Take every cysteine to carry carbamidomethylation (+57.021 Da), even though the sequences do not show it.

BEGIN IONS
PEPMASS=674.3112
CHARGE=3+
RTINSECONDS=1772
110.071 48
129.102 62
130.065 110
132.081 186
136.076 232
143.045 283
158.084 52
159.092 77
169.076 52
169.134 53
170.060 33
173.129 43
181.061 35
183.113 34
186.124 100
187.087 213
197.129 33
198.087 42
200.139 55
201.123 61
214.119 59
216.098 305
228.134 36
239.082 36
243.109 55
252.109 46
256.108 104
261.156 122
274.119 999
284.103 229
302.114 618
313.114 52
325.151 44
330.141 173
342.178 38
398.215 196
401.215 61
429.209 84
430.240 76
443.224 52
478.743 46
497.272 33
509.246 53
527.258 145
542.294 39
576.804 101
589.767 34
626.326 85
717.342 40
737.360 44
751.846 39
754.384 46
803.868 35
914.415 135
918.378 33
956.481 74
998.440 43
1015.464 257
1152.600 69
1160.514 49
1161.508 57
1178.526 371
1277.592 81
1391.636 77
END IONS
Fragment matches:
* 261.16 = y2 +NK
* 398.22 = y3 +H
* 527.26 = y4 +E
* 626.33 = y5 +V
* 754.38 = y6 +Q
* 914.42 = y7 +C
* 1015.46 = y8 +T
* 1178.53 = y9 +Y
* 589.77 = y9++
* 1277.59 = y10 +V
* 1391.64 = y11 +N
* 803.87 = y13++ +SQ
* 302.11 = b2 +DW
* 129.10 = y1-H2O
* 509.25 = y4-H2O
* 737.36 = y6-NH3
* 998.44 = y8-NH3
* 1160.51 = y9-H2O
* 1161.51 = y9-NH3
* 284.10 = b2-H2O
* 274.12 = a2
* 173.13 = internal LS-CO
* 183.11 = internal LS-H2O
* 186.12 = internal NV-CO
* 198.09 = internal SQ-H2O
* 200.14 = internal QV-CO
* 201.12 = internal LS
* 214.12 = internal NV
* 216.10 = internal SQ
* 228.13 = internal QV
* 243.11 = internal QN
* 252.11 = internal HN
* 330.14 = internal SQN
* 342.18 = internal QNV
* 429.21 = internal SQNV
* 443.22 = internal LSQN
* 110.07 = Imm-H
* 136.08 = Imm-Y
* 159.09 = Imm-W
Possible peptides:
#1 DWLSQNVYTCQVEHNK (0.99)
Mods: only the fixed ones
Chemical formula: C87H129N25O29S
Explained intensity: 74%
Backbone bonds with an ion: 12 of 15
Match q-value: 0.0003
Neutral mass: 2019.912 Da

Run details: Peptides were produced with trypsin as the protease. Mass spectrometer: Q Exactive.